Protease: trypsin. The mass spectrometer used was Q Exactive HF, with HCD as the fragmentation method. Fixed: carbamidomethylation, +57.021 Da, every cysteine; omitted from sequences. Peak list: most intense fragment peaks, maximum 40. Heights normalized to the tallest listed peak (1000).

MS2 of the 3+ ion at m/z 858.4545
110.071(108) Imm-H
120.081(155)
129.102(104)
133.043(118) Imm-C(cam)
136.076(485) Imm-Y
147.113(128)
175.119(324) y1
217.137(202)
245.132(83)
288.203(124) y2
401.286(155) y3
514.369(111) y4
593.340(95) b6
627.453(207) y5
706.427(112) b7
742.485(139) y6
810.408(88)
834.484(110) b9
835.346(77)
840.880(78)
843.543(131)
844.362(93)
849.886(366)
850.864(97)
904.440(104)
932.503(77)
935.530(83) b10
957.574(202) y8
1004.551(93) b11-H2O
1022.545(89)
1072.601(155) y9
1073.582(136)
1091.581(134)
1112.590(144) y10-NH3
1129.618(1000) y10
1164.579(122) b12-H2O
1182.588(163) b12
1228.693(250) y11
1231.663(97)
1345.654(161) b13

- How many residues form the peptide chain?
  24 residues long.

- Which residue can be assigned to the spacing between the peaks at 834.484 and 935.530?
  The interval measures 101.046 and matches threonine (T), residue mass 101.048.

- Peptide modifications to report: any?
  No reportable modification.

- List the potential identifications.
  AASIIHLGATSCYVGDNTDLIILR - near certain, 99%

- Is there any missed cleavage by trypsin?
  Zero.

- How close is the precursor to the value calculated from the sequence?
  By calculation the m/z is 858.4513, which means an error of +3.8 ppm.

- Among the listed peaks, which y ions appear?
  y1, y2, y3, y4, y5, y6, y8, y9, y10 and y11.

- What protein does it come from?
  Adenylosuccinate lyase (ADSL, A3KN12), residues 108 to 131.